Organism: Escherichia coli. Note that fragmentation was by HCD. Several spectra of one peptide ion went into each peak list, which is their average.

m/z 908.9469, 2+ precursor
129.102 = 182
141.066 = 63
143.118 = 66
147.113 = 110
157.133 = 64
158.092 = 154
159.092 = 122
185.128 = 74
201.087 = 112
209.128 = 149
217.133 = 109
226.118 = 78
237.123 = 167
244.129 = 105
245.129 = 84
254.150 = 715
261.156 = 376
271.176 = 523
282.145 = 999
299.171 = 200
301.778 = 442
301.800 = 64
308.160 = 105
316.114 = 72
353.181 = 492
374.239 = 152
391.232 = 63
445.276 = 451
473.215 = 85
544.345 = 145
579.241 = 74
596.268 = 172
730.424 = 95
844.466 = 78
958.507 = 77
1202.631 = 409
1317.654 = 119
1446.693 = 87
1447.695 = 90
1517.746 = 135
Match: [Carboxymethyl]-QLAEDPFNNWVALNK [0.99]
Modifications: carboxymethylation on the N-terminus
Molecular formula: C82H121N21O26
Matched intensity: 64%
Bonds covered: 12 of 14
Protein match: Small ribosomal subunit protein bS1 (rpsA, P0AG67)
Position in protein: 435-449
Protein's organism: Escherichia coli
Order taken from the database: Q1-L2, P6-F7
Ion assignments:
129.102 = 182 y1-H2O
141.066 = 63 ?
143.118 = 66 ?
147.113 = 110 y1
157.133 = 64 internal LA-CO
158.092 = 154 ?
159.092 = 122 immonium W
185.128 = 74 internal LA
201.087 = 112 internal AE
209.128 = 149 ?
217.133 = 109 internal PF-CO
226.118 = 78 ?
237.123 = 167 ?
244.129 = 105 y2-NH3
245.129 = 84 internal PF
254.150 = 715 ?
261.156 = 376 y2
271.176 = 523 ?
282.145 = 999 b2-H2O
299.171 = 200 internal ALN
301.778 = 442 ?
301.800 = 64 ?
308.160 = 105 ?
316.114 = 72 internal AED
353.181 = 492 b3-H2O
374.239 = 152 y3
391.232 = 63 ?
445.276 = 451 y4
473.215 = 85 internal PFNN
544.345 = 145 y5
579.241 = 74 ?
596.268 = 172 ?
730.424 = 95 y6
844.466 = 78 y7
958.507 = 77 y8
1202.631 = 409 y10
1317.654 = 119 y11
1446.693 = 87 y12
1447.695 = 90 y12 isotope
1517.746 = 135 y13